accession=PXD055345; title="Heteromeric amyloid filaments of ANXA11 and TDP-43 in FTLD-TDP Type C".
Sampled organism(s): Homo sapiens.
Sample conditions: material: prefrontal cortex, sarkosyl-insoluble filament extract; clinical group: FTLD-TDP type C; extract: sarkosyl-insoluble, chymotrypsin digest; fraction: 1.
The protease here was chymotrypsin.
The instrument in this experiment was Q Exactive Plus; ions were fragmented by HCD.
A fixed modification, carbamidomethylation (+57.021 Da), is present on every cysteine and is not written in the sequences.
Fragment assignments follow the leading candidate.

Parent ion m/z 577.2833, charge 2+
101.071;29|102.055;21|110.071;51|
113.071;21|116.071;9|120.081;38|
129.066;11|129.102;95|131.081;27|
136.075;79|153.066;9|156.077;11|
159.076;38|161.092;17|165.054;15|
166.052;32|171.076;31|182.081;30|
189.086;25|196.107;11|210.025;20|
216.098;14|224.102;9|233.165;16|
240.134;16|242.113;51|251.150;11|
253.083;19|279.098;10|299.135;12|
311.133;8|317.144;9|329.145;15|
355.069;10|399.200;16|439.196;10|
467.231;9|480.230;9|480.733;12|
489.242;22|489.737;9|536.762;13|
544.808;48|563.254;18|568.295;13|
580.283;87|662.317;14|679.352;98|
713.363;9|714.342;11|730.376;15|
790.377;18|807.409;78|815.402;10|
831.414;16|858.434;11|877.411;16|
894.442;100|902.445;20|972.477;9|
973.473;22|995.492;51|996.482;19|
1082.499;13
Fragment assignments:
894.442  y7
679.352  y5
580.283  y4
136.075  imm(Y)
807.409  y6
995.492  y8
242.113  b3-H2O
159.076  b2
171.076  ST-H2O internal
182.081  y1
101.071  imm(Q)
131.081  a2
189.086  ST internal
489.242  y8-H2O++
790.377  y6-NH3
563.254  y4-NH3
161.092  ST-CO internal
877.411  y7-NH3
329.145  b4-H2O
730.376  b7
216.098  SQ internal
299.135  TSQ-H2O internal
858.434  b8
279.098  y2-NH3
713.363  b7-NH3
972.477  b9
317.144  TSQ internal
489.737  y8-NH3++
Leading candidate: ASTSQVRQNY, confident, 99%
PTMs: none
Formula: C47H76N16O18
Theoretical neutral mass: 1152.5523 Da
Intensity explained: 57%
Bond coverage: 8 of 9
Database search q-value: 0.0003
From protein: Ferritin heavy chain (FTH1, P02794)
Order taken from the database: A1-S2